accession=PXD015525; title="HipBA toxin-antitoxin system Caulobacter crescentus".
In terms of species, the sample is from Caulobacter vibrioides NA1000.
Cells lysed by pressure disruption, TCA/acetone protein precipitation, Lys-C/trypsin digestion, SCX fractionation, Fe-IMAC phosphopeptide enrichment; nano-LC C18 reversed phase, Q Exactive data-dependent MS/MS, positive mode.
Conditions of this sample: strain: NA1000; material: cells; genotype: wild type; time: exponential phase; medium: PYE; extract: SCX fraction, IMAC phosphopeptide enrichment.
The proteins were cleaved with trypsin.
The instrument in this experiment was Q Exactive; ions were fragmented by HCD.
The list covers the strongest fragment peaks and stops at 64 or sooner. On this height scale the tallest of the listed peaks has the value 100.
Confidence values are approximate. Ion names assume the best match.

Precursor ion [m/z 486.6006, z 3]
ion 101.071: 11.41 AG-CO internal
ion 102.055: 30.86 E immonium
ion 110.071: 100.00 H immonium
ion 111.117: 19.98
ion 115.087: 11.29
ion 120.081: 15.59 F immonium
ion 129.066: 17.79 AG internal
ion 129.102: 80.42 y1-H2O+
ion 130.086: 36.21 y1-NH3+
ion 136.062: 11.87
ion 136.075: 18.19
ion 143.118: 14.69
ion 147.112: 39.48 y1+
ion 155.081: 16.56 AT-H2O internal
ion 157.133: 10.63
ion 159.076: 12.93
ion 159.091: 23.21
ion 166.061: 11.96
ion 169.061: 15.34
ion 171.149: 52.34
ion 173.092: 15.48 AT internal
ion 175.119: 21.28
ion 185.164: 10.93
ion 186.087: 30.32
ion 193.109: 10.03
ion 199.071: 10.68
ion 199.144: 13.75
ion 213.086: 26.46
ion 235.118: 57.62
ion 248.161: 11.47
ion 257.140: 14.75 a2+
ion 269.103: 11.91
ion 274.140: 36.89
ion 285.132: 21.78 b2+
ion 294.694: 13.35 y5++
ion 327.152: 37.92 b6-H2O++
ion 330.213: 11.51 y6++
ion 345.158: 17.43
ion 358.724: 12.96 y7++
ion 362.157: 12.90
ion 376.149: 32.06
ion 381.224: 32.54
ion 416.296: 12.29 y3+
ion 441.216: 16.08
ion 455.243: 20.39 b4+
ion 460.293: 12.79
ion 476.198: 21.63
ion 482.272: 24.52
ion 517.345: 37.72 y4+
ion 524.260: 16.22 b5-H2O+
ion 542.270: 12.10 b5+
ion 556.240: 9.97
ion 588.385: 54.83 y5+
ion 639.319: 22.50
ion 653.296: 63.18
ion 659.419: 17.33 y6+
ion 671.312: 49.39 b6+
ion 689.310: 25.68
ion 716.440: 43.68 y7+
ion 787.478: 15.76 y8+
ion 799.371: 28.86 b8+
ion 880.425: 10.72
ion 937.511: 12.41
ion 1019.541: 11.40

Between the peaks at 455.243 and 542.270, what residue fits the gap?
That is a gap of 87.027, so it matches serine (S) (residue mass 87.032).

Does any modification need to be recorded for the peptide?
No, none to report.

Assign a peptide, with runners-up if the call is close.
HFGLSEAGAATIRK, very strong
Likely interfering peptide: SHHNVGGLPDYMK, charge 3, m/z 485.57; its peaks: b3+ 362.16, y3+ 441.22, b4+ 476.20, y4+ 556.24, y5+ 653.30, b7+ 689.31, y8+ 880.43